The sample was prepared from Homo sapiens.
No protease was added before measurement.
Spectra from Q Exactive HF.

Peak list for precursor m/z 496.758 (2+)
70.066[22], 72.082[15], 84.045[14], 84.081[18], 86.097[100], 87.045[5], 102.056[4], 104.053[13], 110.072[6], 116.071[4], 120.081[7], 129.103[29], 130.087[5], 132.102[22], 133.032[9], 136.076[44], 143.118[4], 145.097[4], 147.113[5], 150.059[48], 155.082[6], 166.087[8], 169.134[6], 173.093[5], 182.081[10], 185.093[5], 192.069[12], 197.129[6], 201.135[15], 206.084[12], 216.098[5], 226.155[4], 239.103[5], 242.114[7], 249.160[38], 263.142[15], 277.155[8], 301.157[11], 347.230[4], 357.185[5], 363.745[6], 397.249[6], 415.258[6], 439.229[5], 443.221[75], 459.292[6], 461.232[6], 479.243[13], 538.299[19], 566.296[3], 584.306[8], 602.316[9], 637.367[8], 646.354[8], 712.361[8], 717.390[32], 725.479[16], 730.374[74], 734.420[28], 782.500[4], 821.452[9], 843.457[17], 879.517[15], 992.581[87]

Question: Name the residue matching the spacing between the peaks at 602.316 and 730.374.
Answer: gap=128.058; residue=glutamine (Q); residue mass=128.059

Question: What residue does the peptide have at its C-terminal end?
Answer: Methionine, M.

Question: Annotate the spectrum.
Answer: 86.10 is immonium L/I, 730.37 is b7, 150.06 is y1, 70.07 is immonium P, 84.08 is immonium K-17, 843.46 is b8, 263.14 is y2, 84.05 is immonium Q-17, 104.05 is immonium M, 602.32 is b6, 584.31 is b6-18, 712.36 is b7-18, 226.16 is b2

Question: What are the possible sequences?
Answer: KPTSSTQIM
How sure: near certain
Competing matches: none in contention

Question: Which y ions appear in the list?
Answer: y1 and y2.

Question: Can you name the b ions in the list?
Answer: b2, b6, b7 and b8.

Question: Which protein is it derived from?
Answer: CREB3 regulatory factor (CREBRF, Q8IUR6), residues 206 to 214.